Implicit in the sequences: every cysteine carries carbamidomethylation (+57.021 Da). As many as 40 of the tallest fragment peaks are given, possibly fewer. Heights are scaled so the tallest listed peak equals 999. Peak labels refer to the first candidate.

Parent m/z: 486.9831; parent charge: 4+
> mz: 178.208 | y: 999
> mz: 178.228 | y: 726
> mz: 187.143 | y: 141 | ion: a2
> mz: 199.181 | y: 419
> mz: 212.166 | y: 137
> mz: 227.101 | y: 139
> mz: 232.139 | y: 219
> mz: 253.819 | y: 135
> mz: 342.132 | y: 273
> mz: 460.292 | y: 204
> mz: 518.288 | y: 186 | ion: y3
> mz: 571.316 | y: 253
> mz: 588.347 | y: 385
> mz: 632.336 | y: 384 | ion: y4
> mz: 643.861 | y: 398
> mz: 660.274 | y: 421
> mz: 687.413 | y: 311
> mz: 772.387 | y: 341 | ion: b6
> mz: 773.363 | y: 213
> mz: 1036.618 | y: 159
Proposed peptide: LTWHAYPEDAENK[GG]EK
Match confidence: low
Other contenders: none in contention
Neutral mass: 1943.903 Da

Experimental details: Source species: Homo sapiens. Conditions of this sample: strain: HEK293T; material: cells; extract: K-ε-GG ubiquitin remnant peptide enrichment. The proteins had been digested by trypsin. Spectra were acquired by HCD fragmentation; the instrument was Orbitrap Fusion Lumos.